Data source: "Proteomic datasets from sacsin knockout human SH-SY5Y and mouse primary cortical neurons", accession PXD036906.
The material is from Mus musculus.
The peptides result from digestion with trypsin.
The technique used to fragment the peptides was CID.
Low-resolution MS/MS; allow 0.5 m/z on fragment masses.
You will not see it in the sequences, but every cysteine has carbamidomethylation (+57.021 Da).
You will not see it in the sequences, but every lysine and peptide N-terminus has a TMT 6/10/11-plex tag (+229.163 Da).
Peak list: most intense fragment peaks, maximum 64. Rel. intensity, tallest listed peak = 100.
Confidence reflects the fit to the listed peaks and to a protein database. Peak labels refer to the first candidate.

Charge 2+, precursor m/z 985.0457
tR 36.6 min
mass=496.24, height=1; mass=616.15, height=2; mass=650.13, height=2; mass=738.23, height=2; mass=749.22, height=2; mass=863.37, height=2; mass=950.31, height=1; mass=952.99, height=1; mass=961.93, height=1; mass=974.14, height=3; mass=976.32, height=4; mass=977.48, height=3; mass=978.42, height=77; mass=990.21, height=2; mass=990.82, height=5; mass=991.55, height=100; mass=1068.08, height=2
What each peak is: 738.23 is y4 | 991.55 is y6 | 749.22 is b4 | 863.37 is b5 | 978.42 is b6 | 616.15 is b8++
Sequences that fit:
1) ICFVNDPRPQHK (90%)
Mods: only the fixed ones; Mass error: -0.0 ppm; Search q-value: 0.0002; Species: Mus musculus; Order not fixed by the main ion series: I1-V4, P7-R8, P9-K12